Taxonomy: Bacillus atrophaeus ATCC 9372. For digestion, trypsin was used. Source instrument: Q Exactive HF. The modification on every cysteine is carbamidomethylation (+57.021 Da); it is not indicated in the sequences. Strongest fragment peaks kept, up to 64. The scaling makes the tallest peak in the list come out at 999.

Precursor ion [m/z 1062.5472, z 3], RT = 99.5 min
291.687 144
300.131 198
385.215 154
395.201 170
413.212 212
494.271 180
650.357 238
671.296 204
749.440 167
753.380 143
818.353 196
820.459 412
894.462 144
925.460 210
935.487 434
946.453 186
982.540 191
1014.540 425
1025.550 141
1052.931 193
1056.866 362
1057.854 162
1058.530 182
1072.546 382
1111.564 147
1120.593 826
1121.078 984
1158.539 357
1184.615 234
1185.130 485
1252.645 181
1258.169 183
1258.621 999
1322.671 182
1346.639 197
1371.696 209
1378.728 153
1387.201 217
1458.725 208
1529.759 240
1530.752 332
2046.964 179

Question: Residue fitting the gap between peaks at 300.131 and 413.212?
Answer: The residue mass of leucine or isoleucine (L/I) is 113.084, which matches the gap of 113.081.

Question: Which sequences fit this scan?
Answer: {"GGGQLEEFKPDIKGTVASLGEHDAVGVVYGR": 0.99}

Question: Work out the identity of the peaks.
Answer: y12 (1258.621); y22^2 (1120.593); y9 (935.487); y20^2 (1014.540); y8 (820.459); y10 (1072.546); p-NH3^3 (1056.866); b11 (1158.539); y15 iso1 (1530.752); y15 (1529.759); y6 (650.357); y23^2 (1184.615); y26^2 (1387.201); b5 (413.212); y13 (1371.696); y14 (1458.725); b7 (671.296); b4 (300.131); b8 (818.353); b9 (946.453); y24^2 (1258.169); y25^2 (1322.671); y4 (494.271); y3 (395.201); y7 (749.440); a5 (385.215); y22-H2O^2 (1111.564)